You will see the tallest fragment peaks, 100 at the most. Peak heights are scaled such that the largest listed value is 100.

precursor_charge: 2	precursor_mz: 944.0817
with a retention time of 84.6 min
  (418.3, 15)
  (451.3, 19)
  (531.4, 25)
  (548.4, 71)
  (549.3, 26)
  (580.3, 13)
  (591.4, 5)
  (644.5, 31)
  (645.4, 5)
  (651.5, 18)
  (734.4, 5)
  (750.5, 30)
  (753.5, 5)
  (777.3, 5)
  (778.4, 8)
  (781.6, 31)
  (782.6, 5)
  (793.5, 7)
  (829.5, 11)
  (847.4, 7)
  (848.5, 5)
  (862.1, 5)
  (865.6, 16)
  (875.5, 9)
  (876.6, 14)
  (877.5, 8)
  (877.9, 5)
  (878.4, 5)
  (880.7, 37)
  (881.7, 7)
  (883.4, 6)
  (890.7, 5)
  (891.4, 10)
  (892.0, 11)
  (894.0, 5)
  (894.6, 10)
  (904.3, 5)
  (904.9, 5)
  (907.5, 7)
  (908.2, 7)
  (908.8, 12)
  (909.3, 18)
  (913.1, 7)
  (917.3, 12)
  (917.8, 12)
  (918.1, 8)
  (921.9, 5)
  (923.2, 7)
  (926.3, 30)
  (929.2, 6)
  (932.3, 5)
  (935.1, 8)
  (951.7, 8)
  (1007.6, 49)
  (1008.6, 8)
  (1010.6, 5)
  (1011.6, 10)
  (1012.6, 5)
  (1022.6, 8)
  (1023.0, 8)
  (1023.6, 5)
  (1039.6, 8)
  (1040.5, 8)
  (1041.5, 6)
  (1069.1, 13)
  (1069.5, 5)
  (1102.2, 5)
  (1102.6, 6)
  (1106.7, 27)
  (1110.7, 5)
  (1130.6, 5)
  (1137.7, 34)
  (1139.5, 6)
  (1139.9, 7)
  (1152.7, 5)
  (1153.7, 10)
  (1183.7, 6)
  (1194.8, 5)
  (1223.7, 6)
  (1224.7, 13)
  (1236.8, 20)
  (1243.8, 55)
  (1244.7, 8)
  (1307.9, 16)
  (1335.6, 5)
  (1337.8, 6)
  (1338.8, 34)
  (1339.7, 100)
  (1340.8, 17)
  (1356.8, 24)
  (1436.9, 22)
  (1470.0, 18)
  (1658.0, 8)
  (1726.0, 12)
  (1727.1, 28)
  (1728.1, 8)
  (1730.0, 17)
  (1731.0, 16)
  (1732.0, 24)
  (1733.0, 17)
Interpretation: (+304.21)-LLIHVAADVAEK(+304.21)
Confidence in the match: confident, 99%
Runners-up: none found
Modifications: a TMTpro tag on the N-terminus and a TMTpro tag on K12 | Calculated mass: 1886.1486 Da | Cleavages seen: 11 of 11 | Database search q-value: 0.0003 | Protein: Urease subunit gamma (ureA, A0A291Q1H9) | Observed mass: 1886.149 Da | Order not shown by the fragments: none
Assigned peaks: b1 418.3; y1 451.3; b2 531.4; y2 580.3; b3 644.5; b3 iso1 645.4; y3 651.5; y4 750.5; a4 753.5; b4 781.6; b4 iso1 782.6; y5-H2O 847.4; y5 865.6; b5 880.7; b5 iso1 881.7; b6 951.7; y7 1007.6; y7 iso1 1008.6; b7 1022.6; y8 1106.7; b8 1137.7; b9 1236.8; y9 1243.8; y9 iso1 1244.7; b10 1307.9; y10 1356.8; b11 1436.9; y11 1470.0

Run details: The sample was taken from Streptomyces formicae. Sample conditions: material: whole-cell biomass; medium: SFM agar; time: 5 days growth. The proteins had been digested by trypsin. Instrument used: Orbitrap Eclipse. Fragmentation used: CID. Fragment tolerance: 0.5 m/z.